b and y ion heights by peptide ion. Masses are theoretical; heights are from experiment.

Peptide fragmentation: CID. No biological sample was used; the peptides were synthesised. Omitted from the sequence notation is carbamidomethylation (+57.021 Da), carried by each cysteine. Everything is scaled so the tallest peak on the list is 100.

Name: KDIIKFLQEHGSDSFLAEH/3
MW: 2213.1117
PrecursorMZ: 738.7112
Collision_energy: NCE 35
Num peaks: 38
244.129 4 b_2
285.119 3 y_2
356.156 6 y_3
357.213 6 b_3
429.776 1 b_7^2
453.204 3 y_8^2
469.241 4 y_4
470.297 9 b_4
481.714 1 y_9^2
493.805 1 b_8^2
550.244 12 y_10^2
558.327 1 b_9^2
598.392 7 b_5
614.765 5 y_11^2
616.309 3 y_5
626.856 19 b_10^2
655.367 9 b_11^2
678.794 4 y_12^2
698.883 6 b_12^2
703.341 18 y_6
745.461 2 b_6
756.396 12 b_13^2
799.912 8 b_14^2
808.871 27 y_14^2
818.368 4 y_7
858.545 6 b_7
872.918 36 y_15^2
873.446 13 b_15^2
905.400 8 y_8
929.989 29 b_16^2
962.421 23 y_9
965.507 34 b_17^2
986.603 32 b_8
1030.028 100 b_18^2
1043.516 37 y_18^2
1099.480 6 y_10
1115.646 5 b_9
1228.523 2 y_11

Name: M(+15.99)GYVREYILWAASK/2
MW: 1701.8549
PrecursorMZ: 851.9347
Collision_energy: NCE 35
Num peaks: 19
305.182 25 y_3
376.219 38 y_4
514.747 12 b_8^2
562.298 50 y_5
571.289 12 b_9^2
664.329 50 b_10^2
668.375 12 y_11^2
675.382 38 y_6
699.847 38 b_11^2
778.882 12 b_13^2
788.466 25 y_7
915.403 12 b_7
1028.487 50 b_8
1141.571 100 b_9
1327.650 50 b_10
1335.742 25 y_11
1398.688 50 b_11
1469.725 50 b_12
1556.757 25 b_13

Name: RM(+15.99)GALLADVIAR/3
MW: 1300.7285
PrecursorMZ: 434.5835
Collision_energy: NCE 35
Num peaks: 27
175.119 3 y_1
216.605 3 b_4^2
229.658 4 y_4^2
246.156 23 y_2
273.147 3 b_5^2
287.171 16 y_5^2
304.144 1 b_2
322.690 27 y_6^2
329.689 41 b_6^2
359.240 76 y_3
361.165 8 b_3
365.207 100 b_7^2
379.232 17 y_7^2
422.721 29 b_8^2
458.309 41 y_4
472.255 75 b_9^2
499.803 2 y_10^2
528.797 21 b_10^2
545.286 24 b_5
564.316 17 b_11^2
573.336 59 y_5
644.373 30 y_6
658.370 22 b_6
729.408 6 b_7
757.457 2 y_7
844.435 10 b_8
943.503 2 b_9

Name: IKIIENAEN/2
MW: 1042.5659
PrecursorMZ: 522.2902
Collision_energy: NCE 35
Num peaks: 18
242.186 11 b_2
262.103 8 y_2
333.140 10 y_3
355.270 9 b_3
356.224 3 b_6^2
391.742 3 b_7^2
447.183 39 y_4
456.263 38 b_8^2
465.748 3 y_8^2
468.354 48 b_4
576.226 46 y_5
597.397 37 b_5
689.310 9 y_6
711.440 18 b_6
782.477 22 b_7
802.394 20 y_7
911.520 100 b_8
930.489 2 y_8

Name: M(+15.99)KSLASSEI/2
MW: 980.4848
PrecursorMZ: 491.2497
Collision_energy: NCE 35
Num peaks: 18
261.145 11 y_2
276.138 8 b_2
317.665 1 b_6^2
348.177 12 y_3
361.181 3 b_7^2
363.170 4 b_3
417.732 3 y_8^2
425.702 100 b_8^2
435.209 34 y_4
476.254 18 b_4
506.246 12 y_5
547.291 39 b_5
619.330 3 y_6
634.323 23 b_6
706.362 9 y_7
721.355 32 b_7
834.457 2 y_8
850.398 46 b_8